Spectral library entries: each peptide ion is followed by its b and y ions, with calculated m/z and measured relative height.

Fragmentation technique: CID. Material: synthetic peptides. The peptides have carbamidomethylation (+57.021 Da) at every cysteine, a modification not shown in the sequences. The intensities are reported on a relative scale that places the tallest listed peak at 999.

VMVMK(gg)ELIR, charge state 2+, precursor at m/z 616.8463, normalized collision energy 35
175.119 / 30 (y1)
231.116 / 180 (b2)
288.203 / 230 (y2)
330.185 / 140 (b3)
386.737 / 20 (y5++)
401.287 / 90 (y3)
452.258 / 150 (y6++)
461.225 / 40 (b4)
473.248 / 40 (b7++)
501.792 / 999 (y7++)
530.330 / 220 (y4)
567.312 / 200 (y8++)
703.363 / 100 (b5)
772.468 / 260 (y5)
832.406 / 50 (b6)
903.508 / 340 (y6)
945.490 / 200 (b7)
1002.576 / 340 (y7)
1058.574 / 190 (b8)